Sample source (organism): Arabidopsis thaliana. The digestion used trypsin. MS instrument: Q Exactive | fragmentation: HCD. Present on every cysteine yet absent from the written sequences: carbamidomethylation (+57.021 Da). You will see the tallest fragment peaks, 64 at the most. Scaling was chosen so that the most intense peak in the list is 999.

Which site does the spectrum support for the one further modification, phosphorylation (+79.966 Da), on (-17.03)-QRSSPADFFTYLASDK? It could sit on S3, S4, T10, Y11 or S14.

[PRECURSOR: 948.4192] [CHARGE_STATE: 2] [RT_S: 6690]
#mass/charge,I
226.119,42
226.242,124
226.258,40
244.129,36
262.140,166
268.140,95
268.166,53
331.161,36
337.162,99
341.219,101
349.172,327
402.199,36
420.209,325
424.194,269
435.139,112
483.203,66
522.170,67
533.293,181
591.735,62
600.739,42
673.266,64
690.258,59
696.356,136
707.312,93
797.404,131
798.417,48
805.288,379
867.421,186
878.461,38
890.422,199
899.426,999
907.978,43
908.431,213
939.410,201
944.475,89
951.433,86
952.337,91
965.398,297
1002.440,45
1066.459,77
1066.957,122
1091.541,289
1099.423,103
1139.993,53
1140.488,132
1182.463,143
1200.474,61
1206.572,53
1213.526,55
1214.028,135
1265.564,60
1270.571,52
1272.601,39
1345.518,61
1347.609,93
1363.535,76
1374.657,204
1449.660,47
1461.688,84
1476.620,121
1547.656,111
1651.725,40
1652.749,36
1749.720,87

The modification is on S3: (-17.03)-QRS(+79.97)SPADFFTYLASDK. ion(s): b3 at 435.139 and y13 at 1461.688 | fits: S3 | does not fit: S4. When tested against b7 at 805.288, y9 at 1091.541 and y12 at 1374.657, the placement at S3 holds and the placement at T10 does not. When tested against b7 at 805.288, y9 at 1091.541 and y12 at 1374.657, the placement at S3 holds and the placement at Y11 does not.

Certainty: fairly confident, 95%
Annotation:
m/z 899.426: precursor-98^2+
m/z 805.288: b7
m/z 349.172: y3
m/z 420.209: y4
m/z 1091.541: y9
m/z 424.194: b4-98
m/z 1374.657: y12
m/z 939.410: precursor-18^2+
m/z 533.293: y5
m/z 262.140: y2
m/z 1182.463: b10-18
m/z 696.356: y6
m/z 797.404: y7
m/z 1476.620: b12
m/z 435.139: b3
m/z 1547.656: b13
m/z 1099.423: b9
m/z 337.162: b3-98
m/z 268.140: b2
m/z 707.312: b7-98
m/z 944.475: y8
m/z 1749.720: b15
m/z 1461.688: y13
m/z 1363.535: b11
m/z 522.170: b4
m/z 673.266: b11-18^2+
m/z 591.735: b10-18^2+
m/z 1200.474: b10
m/z 1345.518: b11-18
m/z 1265.564: b11-98
m/z 690.258: b6
m/z 1206.572: y10
m/z 600.739: b10^2+
m/z 1651.725: b15-98
m/z 402.199: y4-18
m/z 244.129: y2-18
m/z 331.161: y3-18